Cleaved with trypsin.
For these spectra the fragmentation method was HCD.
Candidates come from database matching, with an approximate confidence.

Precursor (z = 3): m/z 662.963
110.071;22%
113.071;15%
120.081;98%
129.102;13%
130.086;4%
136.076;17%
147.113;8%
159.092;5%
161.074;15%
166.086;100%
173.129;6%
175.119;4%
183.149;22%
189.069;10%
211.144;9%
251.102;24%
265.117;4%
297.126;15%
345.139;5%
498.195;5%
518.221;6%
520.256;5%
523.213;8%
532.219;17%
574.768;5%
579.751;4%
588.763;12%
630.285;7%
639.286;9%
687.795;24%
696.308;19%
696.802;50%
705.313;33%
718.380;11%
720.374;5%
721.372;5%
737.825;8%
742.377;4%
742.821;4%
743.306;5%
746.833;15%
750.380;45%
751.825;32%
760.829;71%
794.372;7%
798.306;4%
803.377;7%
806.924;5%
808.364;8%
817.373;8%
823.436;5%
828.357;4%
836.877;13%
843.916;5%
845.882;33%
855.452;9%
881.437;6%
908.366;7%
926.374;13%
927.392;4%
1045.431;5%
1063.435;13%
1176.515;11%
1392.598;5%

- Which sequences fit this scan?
  EGSSHNWQHITDQIGMF
Confidence in the match: very strong, 99%

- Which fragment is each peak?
  * 166.086 = y1+
* 297.126 = y2+
* 498.195 = b5+
* 798.306 = b7+
* 926.374 = b8+
* 1063.435 = b9+
* 532.219 = b9++
* 1176.515 = b10+
* 588.763 = b10++
* 639.286 = b11++
* 1392.598 = b12+
* 696.802 = b12++
* 760.829 = b13++
* 817.373 = b14++
* 845.882 = b15++
* 908.366 = b8-H2O+
* 1045.431 = b9-H2O+
* 523.213 = b9-H2O++
* 579.751 = b10-H2O++
* 630.285 = b11-H2O++
* 687.795 = b12-H2O++
* 751.825 = b13-H2O++
* 808.364 = b14-H2O++
* 836.877 = b15-H2O++
* 161.074 = internal GM-CO
* 189.069 = internal GM
* 345.139 = internal TDQ
* 110.071 = imm H
* 120.081 = imm F
* 159.092 = imm W

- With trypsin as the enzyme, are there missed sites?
  Missed sites: 0.

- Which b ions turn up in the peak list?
  b5, b7, b8, b9, b10, b11, b12, b13, b14 and b15.

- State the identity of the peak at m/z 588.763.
  The signal at m/z 588.763 corresponds to b10++, namely the first 10 residues (EGSSHNWQHI), charge 2+.

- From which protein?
  Aspartate aminotransferase, mitochondrial (Got2, P05202, Mus musculus), residues 365 to 381.